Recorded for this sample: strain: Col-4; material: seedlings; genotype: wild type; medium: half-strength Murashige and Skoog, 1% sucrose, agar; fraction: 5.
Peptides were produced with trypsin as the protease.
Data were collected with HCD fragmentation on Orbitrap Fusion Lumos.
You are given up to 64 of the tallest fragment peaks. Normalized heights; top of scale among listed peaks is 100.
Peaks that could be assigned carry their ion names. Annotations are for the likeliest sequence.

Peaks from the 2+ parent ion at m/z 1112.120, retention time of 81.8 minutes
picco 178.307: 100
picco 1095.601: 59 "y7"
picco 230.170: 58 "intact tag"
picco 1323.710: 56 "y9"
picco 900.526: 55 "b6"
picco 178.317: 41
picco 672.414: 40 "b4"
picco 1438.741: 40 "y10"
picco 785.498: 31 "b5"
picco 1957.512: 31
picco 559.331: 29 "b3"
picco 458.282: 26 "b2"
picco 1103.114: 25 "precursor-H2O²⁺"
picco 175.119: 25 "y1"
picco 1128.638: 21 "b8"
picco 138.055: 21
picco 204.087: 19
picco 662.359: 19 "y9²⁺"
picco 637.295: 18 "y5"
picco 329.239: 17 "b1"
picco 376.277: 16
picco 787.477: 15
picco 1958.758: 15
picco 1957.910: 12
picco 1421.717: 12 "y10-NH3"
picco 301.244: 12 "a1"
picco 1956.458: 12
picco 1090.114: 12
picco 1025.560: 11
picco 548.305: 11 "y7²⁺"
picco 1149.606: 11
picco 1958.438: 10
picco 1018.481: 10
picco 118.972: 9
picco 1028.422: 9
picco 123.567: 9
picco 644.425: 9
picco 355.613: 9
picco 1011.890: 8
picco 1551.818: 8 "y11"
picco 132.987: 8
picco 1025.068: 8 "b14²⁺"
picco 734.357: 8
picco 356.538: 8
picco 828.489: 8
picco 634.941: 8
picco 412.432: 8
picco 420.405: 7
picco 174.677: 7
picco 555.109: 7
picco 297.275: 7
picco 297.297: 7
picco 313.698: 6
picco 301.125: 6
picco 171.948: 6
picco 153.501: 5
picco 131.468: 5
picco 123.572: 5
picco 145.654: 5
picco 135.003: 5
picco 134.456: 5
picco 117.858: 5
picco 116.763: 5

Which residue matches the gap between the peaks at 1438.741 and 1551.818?
Difference 113.077, in line with leucine or isoleucine (L/I) (residue mass 113.084).

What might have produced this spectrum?
[+229.1629]-VETLLN[+0.9840]LDTK[+229.1629]PYSDR (near certain)

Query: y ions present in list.
y1, y5, y7, y9, y10 and y11.

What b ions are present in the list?
b1, b2, b3, b4, b5, b6, b8 and b14.

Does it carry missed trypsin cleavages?
No missed cleavages.

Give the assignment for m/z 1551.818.
m/z 1551.818, ion y11, the last 11 residues (LNLDTKPYSDR), charge 1+.